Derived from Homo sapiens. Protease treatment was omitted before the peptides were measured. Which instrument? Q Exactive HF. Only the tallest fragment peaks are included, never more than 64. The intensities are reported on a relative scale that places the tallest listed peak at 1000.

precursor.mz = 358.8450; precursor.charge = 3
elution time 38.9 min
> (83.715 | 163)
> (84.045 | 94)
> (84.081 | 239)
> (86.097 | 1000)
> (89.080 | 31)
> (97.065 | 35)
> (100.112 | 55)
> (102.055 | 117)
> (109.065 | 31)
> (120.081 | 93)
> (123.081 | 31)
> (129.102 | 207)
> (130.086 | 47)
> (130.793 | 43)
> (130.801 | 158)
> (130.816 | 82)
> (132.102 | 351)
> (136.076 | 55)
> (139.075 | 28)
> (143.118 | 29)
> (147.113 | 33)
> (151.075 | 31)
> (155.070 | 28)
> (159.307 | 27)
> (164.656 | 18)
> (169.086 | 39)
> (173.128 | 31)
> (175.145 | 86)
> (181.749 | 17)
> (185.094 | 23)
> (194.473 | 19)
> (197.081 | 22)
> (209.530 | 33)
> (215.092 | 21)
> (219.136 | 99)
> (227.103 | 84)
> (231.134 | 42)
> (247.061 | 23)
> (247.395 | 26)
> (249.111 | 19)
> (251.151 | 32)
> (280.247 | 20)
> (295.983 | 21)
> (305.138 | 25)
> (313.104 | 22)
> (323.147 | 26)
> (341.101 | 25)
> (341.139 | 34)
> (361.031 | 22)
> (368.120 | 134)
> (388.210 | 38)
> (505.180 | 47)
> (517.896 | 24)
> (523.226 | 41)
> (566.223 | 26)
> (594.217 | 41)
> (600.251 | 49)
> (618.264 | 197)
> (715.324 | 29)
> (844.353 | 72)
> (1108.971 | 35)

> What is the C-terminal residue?
Leucine or isoleucine (L/I)

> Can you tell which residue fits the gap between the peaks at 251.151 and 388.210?
Spacing 137.059 -> histidine (H), residue mass 137.059.

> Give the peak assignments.
86.097: imm L/I | 132.102: y1 | 618.264: b5 | 368.120: int HDD | 102.055: imm E | 84.045: imm E-H2O | 844.353: b7 | 600.251: b5-H2O | 505.180: int HHDD | 388.210: b3 | 251.151: b2 | 715.324: b6

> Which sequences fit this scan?
LHHDDPEVL 0.99

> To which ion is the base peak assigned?
m/z 86.097 corresponds to imm L/I, i.e. the immonium ion of leucine or isoleucine.

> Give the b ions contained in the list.
b2, b3, b5, b6 and b7.